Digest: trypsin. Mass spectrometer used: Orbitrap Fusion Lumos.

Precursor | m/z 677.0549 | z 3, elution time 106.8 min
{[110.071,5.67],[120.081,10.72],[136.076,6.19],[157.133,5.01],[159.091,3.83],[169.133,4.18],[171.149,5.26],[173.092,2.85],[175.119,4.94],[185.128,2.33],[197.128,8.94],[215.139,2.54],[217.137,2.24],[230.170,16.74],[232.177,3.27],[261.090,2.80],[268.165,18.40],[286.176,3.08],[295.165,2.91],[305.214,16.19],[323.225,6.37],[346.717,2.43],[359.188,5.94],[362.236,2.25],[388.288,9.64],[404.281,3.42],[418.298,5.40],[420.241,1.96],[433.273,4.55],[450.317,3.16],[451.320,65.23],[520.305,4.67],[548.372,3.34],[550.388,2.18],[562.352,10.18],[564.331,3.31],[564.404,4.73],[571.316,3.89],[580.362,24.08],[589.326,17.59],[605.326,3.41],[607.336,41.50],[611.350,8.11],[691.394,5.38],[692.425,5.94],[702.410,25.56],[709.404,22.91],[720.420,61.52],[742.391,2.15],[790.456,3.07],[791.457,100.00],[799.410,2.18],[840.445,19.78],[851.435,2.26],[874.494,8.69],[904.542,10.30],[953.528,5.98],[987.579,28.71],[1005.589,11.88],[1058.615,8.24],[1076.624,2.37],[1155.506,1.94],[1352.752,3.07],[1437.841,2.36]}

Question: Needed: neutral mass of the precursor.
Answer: It is 2028.143 Da, since (m/z − 1.00728) × 3 gives that value.

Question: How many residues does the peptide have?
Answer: It has 14 residues.

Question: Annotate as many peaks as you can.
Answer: y1 +K[+304.2071] (451.320); y2 +E (580.362); y3 +E (709.404); y4 +M (840.445); y5 +L (953.528); b1 +[+304.2071]-G (362.236); b2 +A (433.273); b3 +S (520.305); b4 +S (607.336); b5 +I (720.420); b6 +A (791.457); b7 +I (904.542); b8 +T (1005.589); b9 +A (1076.624); y2-H2O (562.352); y3-H2O (691.394); b4-H2O (589.326); b5-H2O (702.410); b8-H2O (987.579); b9-H2O (1058.615); a5 (692.425); int(IA-CO) (157.133); int(TA) (173.092); int(IA) (185.128); int(IT-H2O) (197.128); int(IT) (215.139); int(ME) (261.090); int(AIT-H2O) (268.165); int(AIT) (286.176); whole tag (305.214)

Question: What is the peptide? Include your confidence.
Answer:
1) [+304.2071]-GASSIAITALMEEK[+304.2071] (99%)

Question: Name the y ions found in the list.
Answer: y1, y2, y3, y4 and y5.

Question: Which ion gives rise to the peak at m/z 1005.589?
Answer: Assignment for m/z 1005.589: b8, i.e. the first 8 residues (GASSIAIT), charge 1+.